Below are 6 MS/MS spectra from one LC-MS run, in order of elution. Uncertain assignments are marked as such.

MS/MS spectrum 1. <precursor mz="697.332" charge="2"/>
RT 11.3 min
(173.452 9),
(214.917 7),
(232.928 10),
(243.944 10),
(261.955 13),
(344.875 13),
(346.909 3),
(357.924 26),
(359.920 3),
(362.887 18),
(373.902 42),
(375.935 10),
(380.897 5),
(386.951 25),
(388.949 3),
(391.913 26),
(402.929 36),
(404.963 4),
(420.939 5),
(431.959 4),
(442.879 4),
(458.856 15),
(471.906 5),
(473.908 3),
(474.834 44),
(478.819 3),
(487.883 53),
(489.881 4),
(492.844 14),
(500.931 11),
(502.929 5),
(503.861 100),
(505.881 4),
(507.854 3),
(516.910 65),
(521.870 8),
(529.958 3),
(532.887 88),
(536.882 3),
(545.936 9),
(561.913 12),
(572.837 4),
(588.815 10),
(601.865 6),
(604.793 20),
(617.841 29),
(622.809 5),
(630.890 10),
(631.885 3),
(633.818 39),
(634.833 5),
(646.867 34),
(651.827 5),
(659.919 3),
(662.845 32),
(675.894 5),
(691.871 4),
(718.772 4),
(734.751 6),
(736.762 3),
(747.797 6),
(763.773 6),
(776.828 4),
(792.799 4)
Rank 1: unidentified
Measured neutral mass: 1392.649 Da

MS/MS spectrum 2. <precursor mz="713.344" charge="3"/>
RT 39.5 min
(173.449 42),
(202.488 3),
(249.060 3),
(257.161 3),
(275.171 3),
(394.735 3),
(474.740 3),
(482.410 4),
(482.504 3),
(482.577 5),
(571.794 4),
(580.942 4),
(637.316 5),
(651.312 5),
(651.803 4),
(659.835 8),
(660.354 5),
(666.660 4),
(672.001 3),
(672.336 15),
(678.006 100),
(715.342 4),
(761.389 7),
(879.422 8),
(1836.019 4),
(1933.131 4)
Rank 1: no peptide assigned
Measured neutral mass: 2137.010 Da

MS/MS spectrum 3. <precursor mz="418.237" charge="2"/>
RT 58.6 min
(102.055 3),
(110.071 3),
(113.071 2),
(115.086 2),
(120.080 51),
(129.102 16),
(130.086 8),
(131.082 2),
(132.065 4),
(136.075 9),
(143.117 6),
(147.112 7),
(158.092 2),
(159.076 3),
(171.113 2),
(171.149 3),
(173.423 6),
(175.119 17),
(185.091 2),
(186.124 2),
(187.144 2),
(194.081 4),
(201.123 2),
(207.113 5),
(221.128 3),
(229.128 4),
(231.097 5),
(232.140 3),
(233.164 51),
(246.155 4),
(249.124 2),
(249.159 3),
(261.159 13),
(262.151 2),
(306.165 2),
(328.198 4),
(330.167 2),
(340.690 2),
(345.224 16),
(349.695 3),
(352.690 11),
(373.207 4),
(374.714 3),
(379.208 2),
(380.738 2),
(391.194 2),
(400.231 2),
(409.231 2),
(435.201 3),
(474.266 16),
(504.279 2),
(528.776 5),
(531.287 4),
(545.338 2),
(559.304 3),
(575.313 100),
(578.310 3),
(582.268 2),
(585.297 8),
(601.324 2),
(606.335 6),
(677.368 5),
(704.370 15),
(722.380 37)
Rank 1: IFTEVAR, 95%
Bond coverage: 6 of 6; Measured neutral mass: 834.459 Da
Assignments:
(102.055 3) immonium E,
(110.071 3) ?,
(113.071 2) ?,
(115.086 2) ?,
(120.080 51) immonium F,
(129.102 16) ?,
(130.086 8) ?,
(131.082 2) ?,
(132.065 4) ?,
(136.075 9) ?,
(143.117 6) VA-CO internal,
(147.112 7) ?,
(158.092 2) y1-NH3,
(159.076 3) ?,
(171.113 2) VA internal,
(171.149 3) ?,
(173.423 6) ?,
(175.119 17) y1,
(185.091 2) ?,
(186.124 2) ?,
(187.144 2) ?,
(194.081 4) ?,
(201.123 2) ?,
(207.113 5) ?,
(221.128 3) FT-CO internal,
(229.128 4) y2-NH3,
(231.097 5) TE internal,
(232.140 3) ?,
(233.164 51) a2,
(246.155 4) y2,
(249.124 2) FT internal,
(249.159 3) ?,
(261.159 13) b2,
(262.151 2) ?,
(306.165 2) ?,
(328.198 4) y3-NH3,
(330.167 2) TEV internal,
(340.690 2) ?,
(345.224 16) y3,
(349.695 3) ?,
(352.690 11) y6-H2O++,
(373.207 4) ?,
(374.714 3) ?,
(379.208 2) ?,
(380.738 2) ?,
(391.194 2) ?,
(400.231 2) ?,
(409.231 2) prec-H2O++,
(435.201 3) ?,
(474.266 16) y4,
(504.279 2) ?,
(528.776 5) ?,
(531.287 4) ?,
(545.338 2) ?,
(559.304 3) ?,
(575.313 100) y5,
(578.310 3) ?,
(582.268 2) ?,
(585.297 8) ?,
(601.324 2) ?,
(606.335 6) ?,
(677.368 5) ?,
(704.370 15) y6-H2O,
(722.380 37) y6

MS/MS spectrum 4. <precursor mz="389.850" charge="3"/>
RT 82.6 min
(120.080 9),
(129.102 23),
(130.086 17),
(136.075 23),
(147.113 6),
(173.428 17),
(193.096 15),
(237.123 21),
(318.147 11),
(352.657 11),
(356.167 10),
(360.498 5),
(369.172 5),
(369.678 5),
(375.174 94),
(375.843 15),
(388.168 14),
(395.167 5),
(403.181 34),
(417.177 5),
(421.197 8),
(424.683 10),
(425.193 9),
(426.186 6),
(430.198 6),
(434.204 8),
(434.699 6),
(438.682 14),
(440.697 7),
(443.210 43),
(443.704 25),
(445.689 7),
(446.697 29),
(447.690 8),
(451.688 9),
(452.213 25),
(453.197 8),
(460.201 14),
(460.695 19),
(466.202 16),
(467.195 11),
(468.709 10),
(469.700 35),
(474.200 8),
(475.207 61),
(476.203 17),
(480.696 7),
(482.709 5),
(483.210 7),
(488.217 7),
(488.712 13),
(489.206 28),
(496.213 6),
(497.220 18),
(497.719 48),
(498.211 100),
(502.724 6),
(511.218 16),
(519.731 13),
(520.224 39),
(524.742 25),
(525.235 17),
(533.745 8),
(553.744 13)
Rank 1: unknown
Measured neutral mass: 1166.528 Da

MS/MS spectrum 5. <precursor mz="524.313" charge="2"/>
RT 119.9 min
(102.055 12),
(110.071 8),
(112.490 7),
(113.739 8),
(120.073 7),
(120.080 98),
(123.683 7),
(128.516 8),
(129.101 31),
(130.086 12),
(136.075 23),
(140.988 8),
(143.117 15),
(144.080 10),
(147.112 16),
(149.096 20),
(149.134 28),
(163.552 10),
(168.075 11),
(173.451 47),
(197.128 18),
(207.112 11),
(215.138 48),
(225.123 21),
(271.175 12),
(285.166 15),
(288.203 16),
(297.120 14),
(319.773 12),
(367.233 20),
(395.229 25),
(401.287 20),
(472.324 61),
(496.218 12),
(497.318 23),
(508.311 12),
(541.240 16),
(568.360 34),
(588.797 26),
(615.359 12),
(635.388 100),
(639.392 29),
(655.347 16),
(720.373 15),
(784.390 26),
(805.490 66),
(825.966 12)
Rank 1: ELGLYAILR, 95%
Bond coverage: 5 of 8; Measured neutral mass: 1046.611 Da
Assignments:
(102.055 12) a1,
(110.071 8) ?,
(112.490 7) ?,
(113.739 8) ?,
(120.073 7) ?,
(120.080 98) ?,
(123.683 7) ?,
(128.516 8) ?,
(129.101 31) ?,
(130.086 12) ?,
(136.075 23) immonium Y,
(140.988 8) ?,
(143.117 15) ?,
(144.080 10) ?,
(147.112 16) ?,
(149.096 20) ?,
(149.134 28) ?,
(163.552 10) ?,
(168.075 11) ?,
(173.451 47) ?,
(197.128 18) ?,
(207.112 11) ?,
(215.138 48) a2,
(225.123 21) b2-H2O,
(271.175 12) y2-NH3,
(285.166 15) ?,
(288.203 16) y2,
(297.120 14) ?,
(319.773 12) ?,
(367.233 20) ?,
(395.229 25) b4-H2O,
(401.287 20) y3,
(472.324 61) y4,
(496.218 12) ?,
(497.318 23) ?,
(508.311 12) ?,
(541.240 16) ?,
(568.360 34) ?,
(588.797 26) ?,
(615.359 12) ?,
(635.388 100) y5,
(639.392 29) ?,
(655.347 16) ?,
(720.373 15) ?,
(784.390 26) ?,
(805.490 66) y7,
(825.966 12) ?

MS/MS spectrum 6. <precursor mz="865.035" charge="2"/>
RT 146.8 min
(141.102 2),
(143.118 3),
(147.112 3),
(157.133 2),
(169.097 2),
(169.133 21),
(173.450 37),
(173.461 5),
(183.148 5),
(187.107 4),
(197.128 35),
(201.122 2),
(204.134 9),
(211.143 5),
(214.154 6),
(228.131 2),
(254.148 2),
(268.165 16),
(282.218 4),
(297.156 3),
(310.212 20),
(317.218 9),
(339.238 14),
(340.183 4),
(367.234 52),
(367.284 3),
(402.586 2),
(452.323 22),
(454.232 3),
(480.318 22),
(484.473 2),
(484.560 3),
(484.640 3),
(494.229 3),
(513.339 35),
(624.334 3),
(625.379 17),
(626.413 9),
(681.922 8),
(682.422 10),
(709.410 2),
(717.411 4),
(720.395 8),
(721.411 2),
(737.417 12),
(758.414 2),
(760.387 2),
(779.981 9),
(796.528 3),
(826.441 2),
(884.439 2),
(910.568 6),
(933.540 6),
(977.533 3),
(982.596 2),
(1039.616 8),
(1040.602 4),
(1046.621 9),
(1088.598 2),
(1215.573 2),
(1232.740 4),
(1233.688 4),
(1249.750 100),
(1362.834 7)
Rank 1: GLPVIPLENGLLPVIGK, 99%
Bond coverage: 11 of 16; Measured neutral mass: 1728.055 Da
Assignments:
(141.102 2) ?,
(143.118 3) a2,
(147.112 3) y1,
(157.133 2) ?,
(169.097 2) ?,
(169.133 21) PV-CO internal,
(173.450 37) ?,
(173.461 5) ?,
(183.148 5) LP-CO internal,
(187.107 4) y2-NH3,
(197.128 35) PV internal,
(201.122 2) ?,
(204.134 9) y2,
(211.143 5) LP internal,
(214.154 6) ?,
(228.131 2) ?,
(254.148 2) ?,
(268.165 16) b3,
(282.218 4) ?,
(297.156 3) ?,
(310.212 20) LPV internal,
(317.218 9) y3,
(339.238 14) a4,
(340.183 4) PLE internal,
(367.234 52) b4,
(367.284 3) ?,
(402.586 2) ?,
(452.323 22) a5,
(454.232 3) PLEN internal,
(480.318 22) b5,
(484.473 2) ?,
(484.560 3) ?,
(484.640 3) ?,
(494.229 3) ?,
(513.339 35) y5,
(624.334 3) PLENGL internal,
(625.379 17) y12++,
(626.413 9) ?,
(681.922 8) y13++,
(682.422 10) y13++ 13C,
(709.410 2) ?,
(717.411 4) ?,
(720.395 8) ?,
(721.411 2) ?,
(737.417 12) ?,
(758.414 2) ?,
(760.387 2) ?,
(779.981 9) y15++,
(796.528 3) y8,
(826.441 2) ?,
(884.439 2) ?,
(910.568 6) y9,
(933.540 6) b9,
(977.533 3) ?,
(982.596 2) ?,
(1039.616 8) y10,
(1040.602 4) ?,
(1046.621 9) ?,
(1088.598 2) ?,
(1215.573 2) ?,
(1232.740 4) ?,
(1233.688 4) ?,
(1249.750 100) y12,
(1362.834 7) y13

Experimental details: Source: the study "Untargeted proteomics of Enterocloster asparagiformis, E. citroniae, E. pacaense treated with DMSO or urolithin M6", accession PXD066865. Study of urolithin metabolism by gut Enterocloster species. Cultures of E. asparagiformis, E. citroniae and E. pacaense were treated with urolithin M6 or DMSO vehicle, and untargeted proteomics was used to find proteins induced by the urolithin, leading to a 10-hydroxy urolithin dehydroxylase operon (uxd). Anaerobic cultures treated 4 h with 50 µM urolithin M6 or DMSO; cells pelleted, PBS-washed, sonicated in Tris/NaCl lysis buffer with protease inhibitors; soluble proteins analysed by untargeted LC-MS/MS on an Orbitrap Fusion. The sample: material: cell lysate; treatment: vehicle (DMSO); time: 4 h. The peptides come from proteins digested with trypsin. Instrument | Orbitrap Fusion.